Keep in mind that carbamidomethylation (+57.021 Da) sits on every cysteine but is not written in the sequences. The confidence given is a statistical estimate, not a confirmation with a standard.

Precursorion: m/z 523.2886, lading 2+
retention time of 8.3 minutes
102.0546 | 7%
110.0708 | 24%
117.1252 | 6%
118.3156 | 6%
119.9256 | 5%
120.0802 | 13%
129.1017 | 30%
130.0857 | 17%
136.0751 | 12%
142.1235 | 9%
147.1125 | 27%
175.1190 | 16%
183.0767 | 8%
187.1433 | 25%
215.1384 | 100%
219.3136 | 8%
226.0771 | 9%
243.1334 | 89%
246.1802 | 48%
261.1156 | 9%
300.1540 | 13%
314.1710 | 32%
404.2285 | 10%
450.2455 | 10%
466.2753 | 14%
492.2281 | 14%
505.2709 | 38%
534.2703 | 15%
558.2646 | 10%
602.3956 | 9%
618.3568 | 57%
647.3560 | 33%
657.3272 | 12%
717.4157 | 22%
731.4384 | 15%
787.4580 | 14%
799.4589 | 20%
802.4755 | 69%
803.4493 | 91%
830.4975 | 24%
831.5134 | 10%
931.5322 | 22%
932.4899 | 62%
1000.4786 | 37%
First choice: IEGVLCGAVK - 50%; alternatively LEGVLCGAVK - 50%
I/L variants: identical fragment masses.
Explained peaks for the leading candidate:
| m/z | ion |
|---|---|
| 147.1125 | y1 |
| 246.1802 | y2 |
| 534.2703 | y5 |
| 647.3560 | y6 |
| 803.4493 | y8 |
| 932.4899 | y9 |
| 243.1334 | b2 |
| 300.1540 | b3 |
| 129.1017 | y1-18 |
| 130.0857 | y1-17 |
| 215.1384 | a2 |
| 102.0546 | Imm-E |

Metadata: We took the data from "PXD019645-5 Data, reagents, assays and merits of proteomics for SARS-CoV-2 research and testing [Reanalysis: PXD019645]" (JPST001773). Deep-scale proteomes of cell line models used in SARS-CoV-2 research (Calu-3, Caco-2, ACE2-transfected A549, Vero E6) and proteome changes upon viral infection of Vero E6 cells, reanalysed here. The proteins underwent trypsin digestion. The instrument was Orbitrap Fusion Lumos.